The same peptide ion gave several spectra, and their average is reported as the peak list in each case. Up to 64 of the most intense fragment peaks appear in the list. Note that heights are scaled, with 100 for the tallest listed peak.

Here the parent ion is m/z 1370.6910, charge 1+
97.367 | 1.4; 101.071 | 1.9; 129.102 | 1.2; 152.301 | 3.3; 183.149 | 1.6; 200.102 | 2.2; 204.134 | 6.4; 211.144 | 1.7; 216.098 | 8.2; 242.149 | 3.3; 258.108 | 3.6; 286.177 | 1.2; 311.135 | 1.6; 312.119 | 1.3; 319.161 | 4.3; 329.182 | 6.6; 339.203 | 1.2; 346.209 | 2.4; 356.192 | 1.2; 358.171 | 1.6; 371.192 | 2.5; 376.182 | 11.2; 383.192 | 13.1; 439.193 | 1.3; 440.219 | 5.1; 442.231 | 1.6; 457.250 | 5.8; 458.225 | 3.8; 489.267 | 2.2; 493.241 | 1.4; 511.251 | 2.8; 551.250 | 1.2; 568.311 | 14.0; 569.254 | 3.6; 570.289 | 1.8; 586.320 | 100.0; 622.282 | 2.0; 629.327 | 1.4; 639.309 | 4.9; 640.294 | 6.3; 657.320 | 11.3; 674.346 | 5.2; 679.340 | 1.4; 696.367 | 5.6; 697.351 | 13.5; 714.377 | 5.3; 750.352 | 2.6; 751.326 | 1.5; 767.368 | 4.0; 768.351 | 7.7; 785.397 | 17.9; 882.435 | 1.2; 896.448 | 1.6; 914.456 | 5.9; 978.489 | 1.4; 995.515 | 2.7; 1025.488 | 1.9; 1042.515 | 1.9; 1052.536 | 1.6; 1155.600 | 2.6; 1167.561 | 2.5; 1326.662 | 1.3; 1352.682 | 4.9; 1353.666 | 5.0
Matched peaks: imm. Q = 101.071 | y1-H2O = 129.102 | internal-PL-CO = 183.149 | internal-AQ = 200.102 | y2 = 204.134 | internal-PL = 211.144 | b2 = 216.098 | internal-LQ = 242.149 | internal-QE = 258.108 | y3 = 319.161 | b3 = 329.182 | internal-QPL = 339.203 | internal-NLQ = 356.192 | y4-H2O = 358.171 | internal-LQE = 371.192 | y4 = 376.182 | internal-PLGN(+0.98) = 383.192 | internal-PLGN(+0.98)G = 440.219 | internal-LQEA = 442.231 | y5 = 489.267 | y6 = 586.320 | a6 = 629.327 | b6-H2O = 639.309 | b6-NH3 = 640.294 | b6 = 657.320 | y7-NH3 = 697.351 | y7 = 714.377 | b7-H2O = 767.368 | b7-NH3 = 768.351 | b8 = 882.435 | y9-H2O = 896.448 | y9 = 914.456 | b9-NH3 = 978.489 | b9 = 995.515 | y10-NH3 = 1025.488 | y10 = 1042.515 | b10 = 1052.536 | y11 = 1155.600 | b11 = 1167.561 | parent-H2O = 1352.682 | parent-NH3 = 1353.666
First choice: TNLQEAQPLGN(+0.98)GK (confidence 0.99)
Molecular formula: C57H95N17O22; Organism: Escherichia coli

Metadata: Organism of origin: Escherichia coli. MS/MS fragmentation: HCD.